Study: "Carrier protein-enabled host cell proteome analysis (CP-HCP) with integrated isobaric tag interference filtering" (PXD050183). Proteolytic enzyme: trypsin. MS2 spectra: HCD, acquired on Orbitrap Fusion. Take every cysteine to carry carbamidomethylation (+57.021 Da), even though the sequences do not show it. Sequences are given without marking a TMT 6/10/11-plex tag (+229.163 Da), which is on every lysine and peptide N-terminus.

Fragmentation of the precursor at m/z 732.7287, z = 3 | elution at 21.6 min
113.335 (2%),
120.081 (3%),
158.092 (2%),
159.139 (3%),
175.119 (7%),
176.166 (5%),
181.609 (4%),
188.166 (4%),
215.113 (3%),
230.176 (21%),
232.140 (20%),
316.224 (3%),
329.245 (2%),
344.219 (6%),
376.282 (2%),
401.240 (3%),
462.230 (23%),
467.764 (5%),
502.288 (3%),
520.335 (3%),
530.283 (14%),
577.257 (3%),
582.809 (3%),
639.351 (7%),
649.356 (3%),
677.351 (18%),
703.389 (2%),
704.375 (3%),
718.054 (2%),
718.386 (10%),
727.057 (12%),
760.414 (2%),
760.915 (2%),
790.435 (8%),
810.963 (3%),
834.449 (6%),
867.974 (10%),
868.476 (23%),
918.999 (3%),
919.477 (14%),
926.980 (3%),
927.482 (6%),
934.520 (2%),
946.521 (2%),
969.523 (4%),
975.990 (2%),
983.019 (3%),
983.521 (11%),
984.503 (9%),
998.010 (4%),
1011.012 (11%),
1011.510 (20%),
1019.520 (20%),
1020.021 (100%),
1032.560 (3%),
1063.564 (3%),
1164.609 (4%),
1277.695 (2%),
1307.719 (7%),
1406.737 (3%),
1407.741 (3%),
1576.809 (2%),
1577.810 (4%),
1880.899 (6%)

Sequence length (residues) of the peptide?
A total of 15 residues.

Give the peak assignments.
y1 at 175.119; y2 at 232.140; y4 at 462.230; y5 at 577.257; y6 at 934.520; y6²⁺ at 467.764; y7 at 1063.564; y8 at 1164.609; y8²⁺ at 582.809; y9 at 1277.695; y9²⁺ at 639.351; y10 at 1406.737; y11²⁺ at 760.414; y14²⁺ at 926.980; b1 at 344.219; b2 at 401.240; b3 at 530.283; b4 at 677.351; b5 at 790.435; b6 at 919.477; b7 at 1032.560; b11²⁺ at 867.974; b13²⁺ at 983.019; y1-NH3 at 158.092; y2-NH3 at 215.113; a1 at 316.224; a3 at 502.288; a4 at 649.356; prec-NH3³⁺ at 727.057; internal-TEKD at 703.389; imm(F) at 120.081; y11²⁺ iso1 at 760.915; y14²⁺ iso1 at 927.482; y10 iso1 at 1407.741

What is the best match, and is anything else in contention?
{"NGEFIEITEKDTEGR": "confident"}

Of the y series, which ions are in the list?
y1, y2, y4, y5, y6, y7, y8, y9, y10, y11 and y14.

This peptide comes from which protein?
Alkyl hydroperoxide reductase C (ahpC, P0AE10), residues 18 to 32.